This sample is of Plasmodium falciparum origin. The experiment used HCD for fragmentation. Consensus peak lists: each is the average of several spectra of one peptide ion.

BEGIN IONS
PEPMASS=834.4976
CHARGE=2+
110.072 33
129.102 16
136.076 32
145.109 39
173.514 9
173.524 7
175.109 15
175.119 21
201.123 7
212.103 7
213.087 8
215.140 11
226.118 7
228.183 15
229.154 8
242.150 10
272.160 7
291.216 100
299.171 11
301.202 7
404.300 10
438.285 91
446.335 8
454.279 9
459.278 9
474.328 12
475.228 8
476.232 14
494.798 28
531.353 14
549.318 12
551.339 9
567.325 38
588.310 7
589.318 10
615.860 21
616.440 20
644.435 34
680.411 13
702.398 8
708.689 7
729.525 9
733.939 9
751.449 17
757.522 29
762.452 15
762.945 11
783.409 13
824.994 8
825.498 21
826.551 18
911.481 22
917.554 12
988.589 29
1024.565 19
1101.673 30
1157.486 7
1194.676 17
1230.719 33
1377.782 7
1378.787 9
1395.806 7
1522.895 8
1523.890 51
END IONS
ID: [iTRAQ4plex]-GK[iTRAQ4plex]GLLC[Carbamidomethyl]AIEFK[iTRAQ4plex] (prob. 99%)
PTMs: an iTRAQ 4-plex tag on the N-terminus, an iTRAQ 4-plex tag on K2, carbamidomethylation on C6 and an iTRAQ 4-plex tag on K11
Formula: C68[13C]9H130N17[15N]3O18S
Monoisotopic mass: 1666.9806 Da
Explained intensity: 62%
Bond coverage: 10 of 10
Protein match: Ornithine aminotransferase (OAT, Q6LFH8)
Position in protein: 345-355
Fragment annotation:
ion	m/z
y(1)	291.216
y(2)	438.285
y(3)	567.325
y(4)	680.411
y(5)	751.449
y(6)	911.481
y(7)	1024.565
y(9)	1194.676
y(10)++	733.939
b(2)	474.328
b(3)	531.353
b(4)	644.435
b(5)	757.522
b(6)	917.554
b(6)++	459.278
b(7)	988.589
b(7)++	494.798
b(8)	1101.673
b(8)++	551.339
b(9)	1230.719
b(9)++	615.860
b(10)	1377.782
y(3)-H2O	549.318
a(2)	446.335
a(4)	616.440
a(5)	729.525
precursor-H2O++	825.498
whole tag	145.109
b(10) isotope	1378.787